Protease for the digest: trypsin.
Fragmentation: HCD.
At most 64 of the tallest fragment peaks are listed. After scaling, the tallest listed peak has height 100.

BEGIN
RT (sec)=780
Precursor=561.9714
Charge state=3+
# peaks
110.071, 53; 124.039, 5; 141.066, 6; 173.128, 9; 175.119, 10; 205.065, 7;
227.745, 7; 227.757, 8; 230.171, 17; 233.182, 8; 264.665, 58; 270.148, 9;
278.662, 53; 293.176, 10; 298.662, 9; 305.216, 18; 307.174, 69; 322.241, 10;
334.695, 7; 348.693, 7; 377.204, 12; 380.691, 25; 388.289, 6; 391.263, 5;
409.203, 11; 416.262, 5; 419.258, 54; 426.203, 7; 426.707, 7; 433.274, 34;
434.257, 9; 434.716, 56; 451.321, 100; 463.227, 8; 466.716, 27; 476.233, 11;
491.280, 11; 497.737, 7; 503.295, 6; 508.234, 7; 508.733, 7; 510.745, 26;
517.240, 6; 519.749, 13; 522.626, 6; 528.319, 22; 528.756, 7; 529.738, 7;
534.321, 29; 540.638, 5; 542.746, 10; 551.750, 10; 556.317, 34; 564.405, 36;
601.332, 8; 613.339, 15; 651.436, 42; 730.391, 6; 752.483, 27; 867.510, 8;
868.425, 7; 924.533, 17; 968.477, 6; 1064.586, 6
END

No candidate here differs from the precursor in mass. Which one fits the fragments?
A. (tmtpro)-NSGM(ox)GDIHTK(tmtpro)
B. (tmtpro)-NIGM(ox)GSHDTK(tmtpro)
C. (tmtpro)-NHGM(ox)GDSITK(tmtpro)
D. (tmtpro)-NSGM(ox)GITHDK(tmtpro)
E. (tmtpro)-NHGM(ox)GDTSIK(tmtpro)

Answer: E, (tmtpro)-NHGM(ox)GDTSIK(tmtpro).

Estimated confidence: 99%
Fragment annotation:
110.071	Imm-H
205.065	internal-GM(ox)
270.148	b2-NH3^2+
278.662	b2^2+
298.662	b3-NH3^2+
305.216	whole tag
307.174	b3^2+
380.691	b4^2+
391.263	a1
409.203	b5^2+
419.258	b1
434.257	y5^2+
451.321	y1
466.716	b6^2+
508.234	b7-H2O^2+
508.733	b7-H2O^2+ M+1
517.240	b7^2+
528.319	a2
540.638	p-CH4SO^3+
551.750	b8-H2O^2+
556.317	b2
564.405	y2
613.339	b3
651.436	y3
752.483	y4
867.510	y5
868.425	b6-CH4SO
924.533	y6
1064.586	y8-CH4SO